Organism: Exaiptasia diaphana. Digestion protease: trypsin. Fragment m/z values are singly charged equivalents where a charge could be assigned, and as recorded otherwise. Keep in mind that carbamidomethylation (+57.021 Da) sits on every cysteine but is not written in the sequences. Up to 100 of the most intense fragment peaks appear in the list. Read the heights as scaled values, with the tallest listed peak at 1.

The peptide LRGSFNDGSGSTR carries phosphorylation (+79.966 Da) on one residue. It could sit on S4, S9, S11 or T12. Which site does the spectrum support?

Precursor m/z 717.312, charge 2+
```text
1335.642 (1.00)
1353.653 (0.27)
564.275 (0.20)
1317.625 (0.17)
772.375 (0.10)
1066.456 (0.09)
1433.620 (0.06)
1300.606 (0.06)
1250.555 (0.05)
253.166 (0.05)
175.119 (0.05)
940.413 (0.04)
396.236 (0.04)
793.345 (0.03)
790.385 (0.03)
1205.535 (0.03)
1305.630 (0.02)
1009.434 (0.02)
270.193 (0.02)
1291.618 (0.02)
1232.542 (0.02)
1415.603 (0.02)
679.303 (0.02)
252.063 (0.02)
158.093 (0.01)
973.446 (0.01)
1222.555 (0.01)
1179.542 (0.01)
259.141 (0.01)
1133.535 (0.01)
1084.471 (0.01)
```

Take y6 at 564.275, y8 at 793.345 and y9 at 940.413: this evidence fits S4 and not S9. With the modification on S4 there is a fit to y6 at 564.275, y8 at 793.345 and y9 at 940.413; with it on S11 there is not. Supporting ion data: y6 at 564.275, y8 at 793.345 and y9 at 940.413. Fit: S4, not T12. The site turns out to be S4: LRGS[+79.9663]FNDGSGSTR.

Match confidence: 0.99
Fragment assignments:
158.093	y1-NH3
175.119	y1
253.166	b2-NH3
259.141	y2-NH3
270.193	b2
396.236	b4-H3PO4
564.275	y6
679.303	y7
772.375	b7-H3PO4
793.345	y8
940.413	y9
973.446	b10-H3PO4
1009.434	y10-H3PO4
1066.456	y11-H3PO4
1222.555	y12-H3PO4
1433.620	parent